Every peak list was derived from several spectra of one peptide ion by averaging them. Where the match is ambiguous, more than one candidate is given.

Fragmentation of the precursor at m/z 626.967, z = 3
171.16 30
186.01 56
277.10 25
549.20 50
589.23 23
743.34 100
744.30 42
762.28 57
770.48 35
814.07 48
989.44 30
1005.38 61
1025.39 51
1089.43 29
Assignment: MIGETTEAVGAGVGGGSSGNK
Match confidence: 0.60
Peak identities: y9 or b7 at 762.28 | y6 at 549.20 | b10 at 989.44 | a12 at 1089.43 | y7-NH3 at 589.23

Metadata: Source species: Zea mays. The method of fragmentation was HCD. Fragment m/z values are accurate only to about 0.5.